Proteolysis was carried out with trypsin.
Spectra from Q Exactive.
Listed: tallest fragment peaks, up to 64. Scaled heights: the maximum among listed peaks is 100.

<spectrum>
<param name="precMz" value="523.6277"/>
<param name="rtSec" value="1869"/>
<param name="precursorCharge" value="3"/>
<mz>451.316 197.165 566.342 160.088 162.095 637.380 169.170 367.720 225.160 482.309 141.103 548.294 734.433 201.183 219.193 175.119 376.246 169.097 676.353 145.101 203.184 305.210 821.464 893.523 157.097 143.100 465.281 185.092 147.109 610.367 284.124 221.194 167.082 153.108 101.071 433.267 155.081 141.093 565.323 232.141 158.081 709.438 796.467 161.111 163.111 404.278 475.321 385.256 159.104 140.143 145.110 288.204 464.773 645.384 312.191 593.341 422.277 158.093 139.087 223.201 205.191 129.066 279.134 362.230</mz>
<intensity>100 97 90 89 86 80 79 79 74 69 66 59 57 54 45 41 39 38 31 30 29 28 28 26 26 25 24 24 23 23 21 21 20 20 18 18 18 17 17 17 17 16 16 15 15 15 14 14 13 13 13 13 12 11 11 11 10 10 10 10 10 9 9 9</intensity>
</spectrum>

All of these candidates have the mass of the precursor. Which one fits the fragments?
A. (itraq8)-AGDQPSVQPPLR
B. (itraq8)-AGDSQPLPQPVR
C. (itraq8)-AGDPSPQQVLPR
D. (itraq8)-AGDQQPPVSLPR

Choice A ((itraq8)-AGDQPSVQPPLR). The matched b and y ions number 12 for A, 5 for B, 5 for C and 7 for D.

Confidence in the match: confident
Fragment matches:
101.071 → immonium Q
158.093 → y1-NH3
175.119 → y1
288.204 → y2
376.246 → b1
385.256 → y3
433.267 → b2
465.281 → y4-NH3
482.309 → y4
548.294 → b3
593.341 → y5-NH3
610.367 → y5
676.353 → b4
709.438 → y6
796.467 → y7
893.523 → y8